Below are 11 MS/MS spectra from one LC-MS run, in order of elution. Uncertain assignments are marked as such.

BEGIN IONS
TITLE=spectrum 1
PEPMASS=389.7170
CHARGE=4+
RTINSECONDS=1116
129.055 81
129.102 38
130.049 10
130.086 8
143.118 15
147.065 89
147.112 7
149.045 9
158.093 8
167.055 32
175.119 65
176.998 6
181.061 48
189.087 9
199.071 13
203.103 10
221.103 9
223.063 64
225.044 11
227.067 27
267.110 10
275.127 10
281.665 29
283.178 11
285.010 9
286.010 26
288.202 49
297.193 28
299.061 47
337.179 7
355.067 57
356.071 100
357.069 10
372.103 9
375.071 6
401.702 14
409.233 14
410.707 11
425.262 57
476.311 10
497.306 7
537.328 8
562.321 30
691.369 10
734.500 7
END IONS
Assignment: no confident match

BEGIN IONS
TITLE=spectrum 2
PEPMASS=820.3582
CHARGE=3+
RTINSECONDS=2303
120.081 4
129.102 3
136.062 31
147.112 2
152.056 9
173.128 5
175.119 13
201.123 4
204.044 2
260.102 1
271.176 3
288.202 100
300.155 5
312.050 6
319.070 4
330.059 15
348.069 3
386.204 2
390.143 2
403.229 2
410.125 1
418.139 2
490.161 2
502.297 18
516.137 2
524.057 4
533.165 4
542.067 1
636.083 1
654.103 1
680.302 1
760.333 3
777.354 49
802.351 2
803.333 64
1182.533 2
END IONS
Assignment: unknown

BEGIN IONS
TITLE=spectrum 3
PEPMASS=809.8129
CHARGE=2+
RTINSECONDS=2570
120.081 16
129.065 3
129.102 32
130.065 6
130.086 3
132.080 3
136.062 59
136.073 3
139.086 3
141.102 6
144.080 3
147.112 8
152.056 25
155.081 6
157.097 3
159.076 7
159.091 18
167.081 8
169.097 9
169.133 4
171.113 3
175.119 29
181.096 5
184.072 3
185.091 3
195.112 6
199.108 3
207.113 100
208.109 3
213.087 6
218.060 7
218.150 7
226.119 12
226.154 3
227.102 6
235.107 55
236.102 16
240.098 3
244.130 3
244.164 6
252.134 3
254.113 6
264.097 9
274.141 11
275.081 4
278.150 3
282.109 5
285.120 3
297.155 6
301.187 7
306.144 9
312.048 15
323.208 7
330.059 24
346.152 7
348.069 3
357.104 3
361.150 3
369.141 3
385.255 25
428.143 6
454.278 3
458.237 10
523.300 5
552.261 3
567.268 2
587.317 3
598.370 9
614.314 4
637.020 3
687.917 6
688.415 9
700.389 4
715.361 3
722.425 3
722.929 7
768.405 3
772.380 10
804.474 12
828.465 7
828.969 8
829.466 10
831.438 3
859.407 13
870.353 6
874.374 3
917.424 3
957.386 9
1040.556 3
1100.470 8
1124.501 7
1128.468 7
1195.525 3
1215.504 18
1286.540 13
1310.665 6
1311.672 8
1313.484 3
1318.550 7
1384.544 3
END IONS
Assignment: unassigned

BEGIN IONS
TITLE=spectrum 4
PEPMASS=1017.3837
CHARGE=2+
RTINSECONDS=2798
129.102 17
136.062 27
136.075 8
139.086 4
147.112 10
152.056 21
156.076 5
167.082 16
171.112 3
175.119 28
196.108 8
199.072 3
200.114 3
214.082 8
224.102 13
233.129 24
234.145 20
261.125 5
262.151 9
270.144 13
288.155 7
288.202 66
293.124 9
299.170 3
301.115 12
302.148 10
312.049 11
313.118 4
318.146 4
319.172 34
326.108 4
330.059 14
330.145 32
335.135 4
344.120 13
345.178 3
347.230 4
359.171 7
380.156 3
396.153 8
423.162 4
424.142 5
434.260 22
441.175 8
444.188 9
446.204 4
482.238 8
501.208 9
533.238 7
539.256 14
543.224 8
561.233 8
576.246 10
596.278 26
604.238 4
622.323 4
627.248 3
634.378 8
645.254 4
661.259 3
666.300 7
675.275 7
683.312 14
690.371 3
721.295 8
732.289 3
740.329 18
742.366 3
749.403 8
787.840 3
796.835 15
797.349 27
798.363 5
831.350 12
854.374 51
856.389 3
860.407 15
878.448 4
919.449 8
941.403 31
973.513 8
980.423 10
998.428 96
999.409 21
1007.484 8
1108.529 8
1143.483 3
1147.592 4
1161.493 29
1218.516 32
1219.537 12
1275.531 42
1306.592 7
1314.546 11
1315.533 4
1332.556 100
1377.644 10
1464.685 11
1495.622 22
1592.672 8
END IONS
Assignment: GGSVS(+79.97)M(+15.99)SGGRFRC(+57.02)PS(+79.97)C(+57.02)R - 0.15; alternatively T(+79.97)DEADGEERGPEENYSR - 0.10; alternatively GGS(+79.97)VSM(+15.99)SGGRFRC(+57.02)PS(+79.97)C(+57.02)R - 0.05; alternatively GGSVSM(+15.99)S(+79.97)GGRFRC(+57.02)PS(+79.97)C(+57.02)R - 0.05
Identified fragments (first sequence):
175.119	y1
1218.516	y8
1332.556	y10
1275.531	b12
1314.546	y10-H2O
1315.533	y10-NH3
604.238	b7-H3PO4
661.259	b8-H3PO4

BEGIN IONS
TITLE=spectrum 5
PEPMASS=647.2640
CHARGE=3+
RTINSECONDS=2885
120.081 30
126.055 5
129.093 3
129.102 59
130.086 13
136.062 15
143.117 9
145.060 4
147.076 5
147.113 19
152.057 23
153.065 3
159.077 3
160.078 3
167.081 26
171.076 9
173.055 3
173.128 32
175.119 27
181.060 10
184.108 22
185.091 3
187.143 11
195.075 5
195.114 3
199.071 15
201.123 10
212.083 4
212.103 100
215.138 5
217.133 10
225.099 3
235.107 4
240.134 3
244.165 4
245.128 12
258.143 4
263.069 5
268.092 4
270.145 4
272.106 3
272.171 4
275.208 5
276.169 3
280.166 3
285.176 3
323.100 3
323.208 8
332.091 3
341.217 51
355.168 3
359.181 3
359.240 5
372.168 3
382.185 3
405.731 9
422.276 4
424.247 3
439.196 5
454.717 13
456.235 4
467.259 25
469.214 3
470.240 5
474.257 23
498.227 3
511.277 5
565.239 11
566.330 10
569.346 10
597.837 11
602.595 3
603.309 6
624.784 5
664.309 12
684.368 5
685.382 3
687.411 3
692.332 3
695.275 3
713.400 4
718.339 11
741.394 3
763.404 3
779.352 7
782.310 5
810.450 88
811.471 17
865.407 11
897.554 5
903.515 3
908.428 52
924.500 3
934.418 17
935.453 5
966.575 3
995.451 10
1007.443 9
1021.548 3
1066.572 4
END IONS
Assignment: ES(+79.97)DPFHSSSSDDFFKK - 0.30; alternatively ESDPFHS(+79.97)SSSDDFFKK - 0.20; alternatively ESDPFHSS(+79.97)SSDDFFKK - 0.15; alternatively ESDPFHSSS(+79.97)SDDFFKK - 0.15
Too few site-determining ions to place the modification firmly.
Identified fragments (first sequence):
147.113	y1
275.208	y2
422.276	y3
569.346	y4
285.176	y4^2
684.368	y5
129.102	y1-H2O
130.086	y1-NH3
199.071	b2-H3PO4
695.275	b6-H3PO4
782.310	b7-H3PO4
120.081	F immonium

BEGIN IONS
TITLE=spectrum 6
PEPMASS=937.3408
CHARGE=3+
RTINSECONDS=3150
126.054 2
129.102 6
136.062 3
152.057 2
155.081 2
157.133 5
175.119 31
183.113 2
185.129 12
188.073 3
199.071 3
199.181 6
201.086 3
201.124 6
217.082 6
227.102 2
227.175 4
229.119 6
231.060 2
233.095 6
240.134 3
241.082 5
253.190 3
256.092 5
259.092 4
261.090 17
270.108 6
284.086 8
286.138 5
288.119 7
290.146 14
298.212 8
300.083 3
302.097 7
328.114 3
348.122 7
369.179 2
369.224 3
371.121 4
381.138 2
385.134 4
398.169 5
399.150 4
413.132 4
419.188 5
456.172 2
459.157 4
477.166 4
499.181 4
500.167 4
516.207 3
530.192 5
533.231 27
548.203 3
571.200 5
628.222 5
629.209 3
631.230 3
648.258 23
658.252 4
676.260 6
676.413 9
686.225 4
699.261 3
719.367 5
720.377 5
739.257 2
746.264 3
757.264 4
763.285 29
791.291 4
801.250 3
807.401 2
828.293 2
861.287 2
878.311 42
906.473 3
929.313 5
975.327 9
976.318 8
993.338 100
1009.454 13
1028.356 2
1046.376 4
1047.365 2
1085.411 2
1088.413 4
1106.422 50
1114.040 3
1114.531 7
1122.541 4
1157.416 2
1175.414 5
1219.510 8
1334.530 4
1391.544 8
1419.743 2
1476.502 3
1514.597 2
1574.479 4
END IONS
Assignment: no peptide assigned

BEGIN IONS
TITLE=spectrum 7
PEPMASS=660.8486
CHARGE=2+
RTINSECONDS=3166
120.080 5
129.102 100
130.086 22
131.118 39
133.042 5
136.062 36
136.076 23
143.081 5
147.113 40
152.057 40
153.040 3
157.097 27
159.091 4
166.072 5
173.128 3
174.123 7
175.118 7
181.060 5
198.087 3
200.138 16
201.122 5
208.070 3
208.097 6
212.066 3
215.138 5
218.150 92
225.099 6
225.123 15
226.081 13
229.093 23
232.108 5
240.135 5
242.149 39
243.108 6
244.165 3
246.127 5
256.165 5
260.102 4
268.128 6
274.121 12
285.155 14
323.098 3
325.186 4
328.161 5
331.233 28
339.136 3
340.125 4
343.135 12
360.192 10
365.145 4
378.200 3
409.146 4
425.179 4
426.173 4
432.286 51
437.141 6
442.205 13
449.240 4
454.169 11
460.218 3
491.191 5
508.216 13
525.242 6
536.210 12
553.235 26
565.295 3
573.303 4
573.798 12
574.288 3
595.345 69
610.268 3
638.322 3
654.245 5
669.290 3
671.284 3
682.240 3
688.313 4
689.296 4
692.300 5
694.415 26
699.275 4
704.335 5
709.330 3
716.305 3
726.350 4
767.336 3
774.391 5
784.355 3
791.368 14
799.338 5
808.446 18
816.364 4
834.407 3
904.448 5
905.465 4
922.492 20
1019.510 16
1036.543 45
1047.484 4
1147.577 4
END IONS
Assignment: unknown

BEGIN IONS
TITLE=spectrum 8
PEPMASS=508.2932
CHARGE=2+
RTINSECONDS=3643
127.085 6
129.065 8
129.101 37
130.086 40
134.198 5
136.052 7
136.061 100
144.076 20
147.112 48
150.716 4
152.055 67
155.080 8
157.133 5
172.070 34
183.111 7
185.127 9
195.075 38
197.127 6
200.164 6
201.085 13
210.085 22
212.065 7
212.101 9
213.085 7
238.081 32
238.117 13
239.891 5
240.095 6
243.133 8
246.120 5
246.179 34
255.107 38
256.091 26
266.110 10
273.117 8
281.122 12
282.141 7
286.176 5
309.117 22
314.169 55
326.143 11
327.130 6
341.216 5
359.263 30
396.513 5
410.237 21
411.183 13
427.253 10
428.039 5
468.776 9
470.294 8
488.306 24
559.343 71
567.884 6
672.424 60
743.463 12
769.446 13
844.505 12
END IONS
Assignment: none found

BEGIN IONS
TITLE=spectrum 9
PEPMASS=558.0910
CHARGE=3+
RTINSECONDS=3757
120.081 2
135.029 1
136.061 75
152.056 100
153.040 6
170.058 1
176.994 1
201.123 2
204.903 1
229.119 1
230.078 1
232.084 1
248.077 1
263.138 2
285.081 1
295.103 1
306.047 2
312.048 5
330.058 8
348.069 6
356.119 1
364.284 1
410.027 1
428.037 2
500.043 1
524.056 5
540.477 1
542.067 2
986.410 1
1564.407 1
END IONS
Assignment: no confident match

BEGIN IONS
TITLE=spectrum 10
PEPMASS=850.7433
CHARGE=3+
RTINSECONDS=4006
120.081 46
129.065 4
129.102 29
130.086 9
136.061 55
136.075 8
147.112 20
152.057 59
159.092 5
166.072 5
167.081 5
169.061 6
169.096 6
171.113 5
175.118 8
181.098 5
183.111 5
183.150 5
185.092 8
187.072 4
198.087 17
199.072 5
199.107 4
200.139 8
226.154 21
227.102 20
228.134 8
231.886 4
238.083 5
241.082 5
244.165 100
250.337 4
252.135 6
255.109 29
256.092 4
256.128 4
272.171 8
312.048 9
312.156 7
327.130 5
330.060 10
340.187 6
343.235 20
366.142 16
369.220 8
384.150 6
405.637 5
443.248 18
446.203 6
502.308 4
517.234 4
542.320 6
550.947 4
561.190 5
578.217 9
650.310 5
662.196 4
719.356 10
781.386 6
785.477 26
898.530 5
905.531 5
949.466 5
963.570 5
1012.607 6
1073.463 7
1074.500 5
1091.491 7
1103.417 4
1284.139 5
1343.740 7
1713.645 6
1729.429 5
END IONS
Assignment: EGSQETLAHSS(+79.97)PSFNLDTLLVPK - 0.60; alternatively EGSQETLAHS(+79.97)SPSFNLDTLLVPK - 0.15; alternatively EGS(+79.97)QETLAHSSPSFNLDTLLVPK - 0.05; alternatively EGSQETLAHSSPS(+79.97)FNLDTLLVPK - 0.05
Too few site-determining ions to place the modification firmly.
Identified fragments (first sequence):
147.112	y1
244.165	y2
343.235	y3
785.477	y7
1012.607	y9
1343.740	y12
187.072	b2
129.102	y1-H2O
130.086	y1-NH3
226.154	y2-H2O
169.061	b2-H2O
256.092	b3-H2O
384.150	b4-H2O
443.248	internal-LDTL
446.203	internal-PSFN
120.081	F immonium

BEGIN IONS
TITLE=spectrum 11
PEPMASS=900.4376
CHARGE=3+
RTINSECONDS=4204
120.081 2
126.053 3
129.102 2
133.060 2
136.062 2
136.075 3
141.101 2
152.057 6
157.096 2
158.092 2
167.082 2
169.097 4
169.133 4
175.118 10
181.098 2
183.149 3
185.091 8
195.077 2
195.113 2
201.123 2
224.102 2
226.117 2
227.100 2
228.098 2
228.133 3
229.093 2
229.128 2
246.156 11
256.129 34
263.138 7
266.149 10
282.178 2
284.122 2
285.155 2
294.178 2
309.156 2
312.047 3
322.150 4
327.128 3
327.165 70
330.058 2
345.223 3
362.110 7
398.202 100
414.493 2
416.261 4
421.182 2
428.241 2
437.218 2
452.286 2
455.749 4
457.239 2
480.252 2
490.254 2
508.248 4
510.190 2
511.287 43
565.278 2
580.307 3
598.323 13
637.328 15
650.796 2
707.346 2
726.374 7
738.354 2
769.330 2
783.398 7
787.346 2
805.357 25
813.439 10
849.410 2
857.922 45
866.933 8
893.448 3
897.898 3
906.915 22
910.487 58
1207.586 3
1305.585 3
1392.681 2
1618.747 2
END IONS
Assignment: none found

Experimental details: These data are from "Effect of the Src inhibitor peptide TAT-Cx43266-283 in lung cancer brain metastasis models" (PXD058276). This sample is of Mus musculus origin. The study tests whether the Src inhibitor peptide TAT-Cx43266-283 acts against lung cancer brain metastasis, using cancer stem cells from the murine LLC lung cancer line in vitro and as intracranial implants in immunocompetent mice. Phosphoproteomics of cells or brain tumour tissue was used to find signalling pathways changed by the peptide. The protease used was trypsin. Analysis was carried out on Q Exactive.